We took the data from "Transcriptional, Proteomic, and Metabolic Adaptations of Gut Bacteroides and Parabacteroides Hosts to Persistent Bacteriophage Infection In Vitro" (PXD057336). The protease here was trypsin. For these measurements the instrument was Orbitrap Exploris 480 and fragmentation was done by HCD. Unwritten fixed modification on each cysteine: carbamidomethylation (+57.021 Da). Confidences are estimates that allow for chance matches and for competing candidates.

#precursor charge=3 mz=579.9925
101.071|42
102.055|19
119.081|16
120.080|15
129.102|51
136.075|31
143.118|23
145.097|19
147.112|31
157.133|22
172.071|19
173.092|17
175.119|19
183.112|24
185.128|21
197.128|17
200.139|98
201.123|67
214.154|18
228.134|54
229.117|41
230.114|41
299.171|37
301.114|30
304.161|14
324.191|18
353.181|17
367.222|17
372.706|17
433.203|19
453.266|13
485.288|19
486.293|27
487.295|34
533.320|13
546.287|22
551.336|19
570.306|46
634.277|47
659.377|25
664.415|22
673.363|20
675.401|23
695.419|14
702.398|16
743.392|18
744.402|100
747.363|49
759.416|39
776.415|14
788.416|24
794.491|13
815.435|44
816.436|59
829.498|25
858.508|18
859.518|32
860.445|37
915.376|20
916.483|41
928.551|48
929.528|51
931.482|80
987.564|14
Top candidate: RVPPTLSATAPLQQMK (90%)
Chemical formula: C76H132N22O22S; Theoretical neutral mass: 1736.9607 Da; Precursor mass error: -2.9 ppm; Intensity explained: 23%; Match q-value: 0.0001; Observed mass: 1736.956 Da
Ion assignments: {"147.112": "y(1)", "744.402": "y(6)", "372.706": "y(6)++", "815.435": "y(7)", "916.483": "y(8)", "551.336": "b(5)", "664.415": "b(6)", "129.102": "y(1)-H2O", "120.080": "b(2)-NH3++", "533.320": "b(5)-H2O", "324.191": "b(6)-NH3++", "367.222": "b(7)-H2O++", "453.266": "b(9)-H2O++", "101.071": "imm. Q"}